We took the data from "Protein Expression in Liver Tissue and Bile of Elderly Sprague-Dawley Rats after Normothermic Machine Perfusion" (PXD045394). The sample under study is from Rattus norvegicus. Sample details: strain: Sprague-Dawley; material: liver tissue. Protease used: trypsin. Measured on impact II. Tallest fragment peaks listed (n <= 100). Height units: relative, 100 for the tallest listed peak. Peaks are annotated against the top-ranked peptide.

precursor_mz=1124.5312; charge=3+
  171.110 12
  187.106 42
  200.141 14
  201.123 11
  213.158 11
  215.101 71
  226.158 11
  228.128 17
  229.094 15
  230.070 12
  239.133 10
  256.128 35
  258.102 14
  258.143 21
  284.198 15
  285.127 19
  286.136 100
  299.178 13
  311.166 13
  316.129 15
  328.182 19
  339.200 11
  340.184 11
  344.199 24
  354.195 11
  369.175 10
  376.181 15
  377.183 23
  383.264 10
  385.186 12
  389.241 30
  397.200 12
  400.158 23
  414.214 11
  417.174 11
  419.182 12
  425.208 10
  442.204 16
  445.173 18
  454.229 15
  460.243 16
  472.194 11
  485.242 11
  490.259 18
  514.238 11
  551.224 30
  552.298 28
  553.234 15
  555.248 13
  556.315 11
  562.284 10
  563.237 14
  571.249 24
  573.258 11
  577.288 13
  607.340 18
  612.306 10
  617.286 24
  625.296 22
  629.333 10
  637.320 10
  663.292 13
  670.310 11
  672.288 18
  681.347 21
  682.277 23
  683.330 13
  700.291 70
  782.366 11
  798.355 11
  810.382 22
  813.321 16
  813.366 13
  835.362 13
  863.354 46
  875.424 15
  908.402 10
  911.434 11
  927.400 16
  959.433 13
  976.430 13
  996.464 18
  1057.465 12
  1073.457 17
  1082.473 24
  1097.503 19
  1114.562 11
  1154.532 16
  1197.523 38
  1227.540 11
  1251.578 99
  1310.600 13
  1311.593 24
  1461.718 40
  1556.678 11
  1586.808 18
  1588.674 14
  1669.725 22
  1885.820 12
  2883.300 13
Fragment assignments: a2 187.106, b2 215.101, internal-PGT 256.128, a3 258.143, b3 286.136, internal-IQP 339.200, internal-FDL 376.181, y3 389.241, internal-HFD 400.158, internal-TWE 417.174, internal-PGTW 442.204, b5-H2O 454.229, internal-SYYH 551.224, y4 552.298, internal-PGTWE 571.249, b6-H2O 617.286, y5 681.347, internal-PGTWEE 700.291, b7 798.355, y6 810.382, b14²⁺ 835.362, y7 996.464, b9 1082.473, y8 1097.503, y9 1154.532, b10 1197.523, y10 1251.578, b11 1310.600, y12 1461.718, b14 1669.725, y23-NH3 2883.300
Matches:
1. DVAVSYYHFDLMNNIQPLPGTWEEYLEK, 0.99
Calculated monoisotopic mass: 3370.5856 Da; Precursor mass error: -4.1 ppm; Share of listed intensity explained: 49%; Backbone bonds with an ion: 16 of 27; Protein: Sulfotransferase 1B1 (Sult1b1, P52847); Residues: 135-162; Species: Rattus norvegicus; Measured neutral mass: 3370.572 Da; Stretches of unproven order: D1-V2, V4-Y7, H8-F9, M12-N14, I15-Q16, P17-L18, L26-K28